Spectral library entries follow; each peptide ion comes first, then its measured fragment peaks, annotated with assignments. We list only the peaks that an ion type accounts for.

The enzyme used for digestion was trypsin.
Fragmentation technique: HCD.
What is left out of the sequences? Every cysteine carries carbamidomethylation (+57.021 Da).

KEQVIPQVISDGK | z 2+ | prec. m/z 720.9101
```
(129.103,44) "y(1)-H2O"
(147.113,12) "y(1)"
(201.124,5) "int. IS"
(204.135,23) "y(2)"
(226.119,8) "int. PQ"
(228.136,5) "int. QV"
(240.135,16) "b(2)-H2O"
(258.146,9) "b(2)"
(319.162,9) "y(3)"
(325.188,13) "int. PQV"
(339.169,7) "int. EQV-H2O"
(341.219,5) "int. QVI"
(357.176,6) "int. EQV"
(386.203,7) "b(3)"
(406.194,22) "y(4)"
(438.274,9) "int. QVIP"
(485.272,10) "b(4)"
(519.278,14) "y(5)"
(570.361,16) "a(5)"
(580.349,4) "b(5)-H2O"
(581.331,8) "b(5)-NH3"
(598.356,32) "b(5)"
(618.347,8) "y(6)"
(640.328,11) "int. PQVISD"
(823.472,5) "b(7)"
(825.439,6) "y(8)-H2O"
(843.458,100) "y(8)"
(922.538,7) "b(8)"
(956.542,21) "y(9)"
(1035.618,5) "b(9)"
(1055.598,9) "y(10)"
(1183.655,9) "y(11)"
(1312.702,9) "y(12)"
```
ID confidence: 0.99

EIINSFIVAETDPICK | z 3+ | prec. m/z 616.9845
```
(102.055,20) "a(1)"
(120.081,100) "Imm-F"
(129.102,18) "y(1)-H2O"
(147.113,27) "y(1)"
(215.139,28) "a(2)"
(243.134,31) "b(2)"
(307.141,35) "y(2)"
(338.207,10) "b(3)-H2O"
(470.264,12) "b(4)"
(517.281,87) "y(4)"
(539.280,15) "b(5)-H2O"
(557.293,10) "b(5)"
(632.314,14) "y(5)"
(686.356,11) "b(6)-H2O"
(704.359,10) "b(6)"
(733.356,26) "y(6)"
(800.414,9) "b(7)-NH3"
(862.393,27) "y(7)"
(915.417,13) "y(8)-H2O"
(933.432,45) "y(8)"
(1032.514,15) "y(9)"
```
ID confidence: 0.99

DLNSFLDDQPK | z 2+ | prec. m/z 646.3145
```
(120.081,59) "Imm-F"
(129.102,44) "y(1)-H2O"
(130.086,11) "y(1)-NH3"
(147.113,24) "y(1)"
(201.123,100) "a(2)"
(226.155,51) "y(2)-H2O"
(229.118,34) "b(2)"
(244.165,35) "y(2)"
(343.160,10) "b(3)"
(354.213,6) "y(3)-H2O"
(355.198,8) "y(3)-NH3"
(487.250,16) "y(4)"
(602.275,22) "y(5)"
(715.360,47) "y(6)"
(862.429,30) "y(7)"
(949.463,28) "y(8)"
(1063.505,24) "y(9)"
```
ID confidence: 0.99